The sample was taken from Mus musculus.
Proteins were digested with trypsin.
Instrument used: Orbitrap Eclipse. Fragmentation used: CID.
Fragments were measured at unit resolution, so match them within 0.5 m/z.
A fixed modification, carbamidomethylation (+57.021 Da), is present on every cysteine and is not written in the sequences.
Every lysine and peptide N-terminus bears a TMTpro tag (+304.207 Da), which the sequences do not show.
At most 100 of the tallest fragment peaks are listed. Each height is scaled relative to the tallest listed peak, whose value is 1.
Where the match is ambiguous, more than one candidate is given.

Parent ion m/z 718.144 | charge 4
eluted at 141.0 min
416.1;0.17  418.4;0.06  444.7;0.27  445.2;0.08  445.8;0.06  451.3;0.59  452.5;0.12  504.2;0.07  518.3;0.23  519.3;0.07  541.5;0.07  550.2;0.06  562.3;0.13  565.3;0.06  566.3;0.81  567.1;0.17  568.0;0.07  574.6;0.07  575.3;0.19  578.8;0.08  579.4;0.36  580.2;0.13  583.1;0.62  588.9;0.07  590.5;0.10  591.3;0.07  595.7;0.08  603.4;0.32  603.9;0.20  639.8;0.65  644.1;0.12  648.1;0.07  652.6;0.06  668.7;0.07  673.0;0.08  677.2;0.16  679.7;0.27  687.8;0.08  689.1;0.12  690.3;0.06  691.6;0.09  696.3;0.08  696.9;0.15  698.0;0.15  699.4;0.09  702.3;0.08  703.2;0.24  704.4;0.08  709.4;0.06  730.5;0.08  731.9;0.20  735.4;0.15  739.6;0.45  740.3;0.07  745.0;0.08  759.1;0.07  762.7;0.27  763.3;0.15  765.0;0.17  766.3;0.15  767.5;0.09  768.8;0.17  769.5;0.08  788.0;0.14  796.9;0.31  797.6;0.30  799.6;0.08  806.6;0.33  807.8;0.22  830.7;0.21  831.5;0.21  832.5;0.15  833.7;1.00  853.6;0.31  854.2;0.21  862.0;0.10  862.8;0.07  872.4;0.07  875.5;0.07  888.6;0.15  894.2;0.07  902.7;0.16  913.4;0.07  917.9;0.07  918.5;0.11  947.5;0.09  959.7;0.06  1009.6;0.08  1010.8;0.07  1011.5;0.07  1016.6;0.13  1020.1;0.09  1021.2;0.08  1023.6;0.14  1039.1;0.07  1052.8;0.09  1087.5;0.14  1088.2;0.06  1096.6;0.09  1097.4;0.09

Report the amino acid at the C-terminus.
Lysine, symbol K.

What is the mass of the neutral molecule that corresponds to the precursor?
2868.547 Da; that is (m/z − 1.00728) times 4.

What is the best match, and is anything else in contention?
TALLQGFELDPSNLGGWSLDK - 0.99

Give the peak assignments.
451.3 y1, 452.5 y1 isotope, 566.3 y2, 590.5 y8++ or b3, 696.9 b10++, 739.6 y11++, 766.3 y4, 767.5 y4 isotope, 796.9 y12++, 853.6 y13++, 888.6 b6, 902.7 b14++, 1009.6 y6, 1020.1 y16++, 1052.8 b17++

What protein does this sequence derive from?
Teneurin-2 (Tenm2, Q9WTS5), residues 1153 to 1173.